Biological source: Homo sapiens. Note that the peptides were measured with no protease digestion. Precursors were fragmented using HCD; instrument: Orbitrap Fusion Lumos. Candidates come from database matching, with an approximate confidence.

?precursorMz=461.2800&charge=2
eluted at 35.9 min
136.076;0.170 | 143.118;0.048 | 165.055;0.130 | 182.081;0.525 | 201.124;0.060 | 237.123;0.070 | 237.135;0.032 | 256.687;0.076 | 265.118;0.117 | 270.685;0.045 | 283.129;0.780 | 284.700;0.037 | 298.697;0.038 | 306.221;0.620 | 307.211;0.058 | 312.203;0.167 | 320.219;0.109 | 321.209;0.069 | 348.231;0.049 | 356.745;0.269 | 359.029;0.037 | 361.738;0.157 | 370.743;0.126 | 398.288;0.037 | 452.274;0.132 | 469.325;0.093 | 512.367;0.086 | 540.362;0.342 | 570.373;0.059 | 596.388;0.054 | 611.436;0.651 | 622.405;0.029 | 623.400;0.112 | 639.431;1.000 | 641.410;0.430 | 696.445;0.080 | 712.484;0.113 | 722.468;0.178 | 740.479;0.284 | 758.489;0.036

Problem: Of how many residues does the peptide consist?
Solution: It contains 8 residues.

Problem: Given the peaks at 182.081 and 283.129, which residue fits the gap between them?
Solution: The gap is 101.048, which matches threonine (T), residue mass 101.048.

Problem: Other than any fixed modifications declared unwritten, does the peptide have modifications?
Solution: Nope.

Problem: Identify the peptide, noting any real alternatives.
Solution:
- RKLAAVTY | 98%

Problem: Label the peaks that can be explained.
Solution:
m/z 136.076: Imm-Y
m/z 182.081: y1
m/z 201.124: int VT
m/z 265.118: y2-H2O
m/z 270.685: b5++
m/z 283.129: y2
m/z 320.219: b6++
m/z 361.738: b7-H2O++
m/z 370.743: b7++
m/z 398.288: b3
m/z 452.274: precursor-H2O++
m/z 469.325: b4
m/z 512.367: a5
m/z 540.362: b5
m/z 611.436: a6
m/z 622.405: b6-NH3
m/z 639.431: b6
m/z 712.484: a7
m/z 722.468: b7-H2O
m/z 740.479: b7

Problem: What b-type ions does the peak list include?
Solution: b3, b4, b5, b6 and b7.

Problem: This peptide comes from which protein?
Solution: Septin-7 (SEPTIN7, Q16181), residues 312 to 319.

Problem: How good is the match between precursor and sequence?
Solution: From the calculated m/z, 461.2795, an error of +1.2 ppm follows.

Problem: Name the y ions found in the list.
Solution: y1 and y2.